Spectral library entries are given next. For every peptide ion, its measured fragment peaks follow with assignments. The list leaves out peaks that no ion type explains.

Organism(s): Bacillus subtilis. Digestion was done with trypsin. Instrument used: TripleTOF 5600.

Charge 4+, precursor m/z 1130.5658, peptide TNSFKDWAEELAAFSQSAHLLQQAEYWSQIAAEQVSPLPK
311.13 12 QAE-H2O internal
322.15 9 YW-CO internal
329.14 16 QAE internal
329.18 8 SQI internal
350.15 14 YW internal
357.25 10 y_3
432.18 7 b_4-H2O
454.30 89 y_4
541.33 88 y_5
604.76 12 b_10²⁺
640.40 18 y_6
661.30 7 b_11²⁺
661.80 7 b_11²⁺ 13C
693.32 13 b_6
696.82 11 b_12²⁺
732.34 9 b_13²⁺
751.44 9 y_7-NH3
768.46 19 y_7
879.40 9 b_7
897.50 30 y_8
913.43 7 b_16²⁺
950.43 12 b_8
968.54 55 y_9
1039.57 100 y_10
1060.98 8 b_19²⁺
1079.47 9 b_9
1117.52 18 b_20²⁺
1152.66 29 y_11
1165.57 7 b_21-NH3²⁺
1174.06 21 b_21²⁺
1208.52 19 b_10
1238.09 14 b_22²⁺
1238.60 24 b_22²⁺ 13C
1263.68 8 y_12-NH3
1280.72 9 y_12
1321.60 10 b_11
1367.74 25 y_13
1392.64 11 b_12
1393.66 12 b_25-NH3²⁺
1402.16 11 b_25²⁺
1411.70 8 y_25²⁺
1463.67 10 b_13
1483.72 10 b_26²⁺
1553.83 8 y_14
Match probability: 0.99

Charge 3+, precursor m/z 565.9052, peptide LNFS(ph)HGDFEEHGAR
86.10 46 Imm-L/I
112.09 25 Imm-R-NH3
228.13 31 b_2
276.14 25 y_5-H2O²⁺
303.17 100 y_3
440.23 33 y_4
491.19 16 b_8-NH3²⁺
551.27 15 y_5-H2O
569.29 41 y_5
698.32 25 y_6
845.40 23 y_7
1017.46 94 y_9
Match probability: 0.99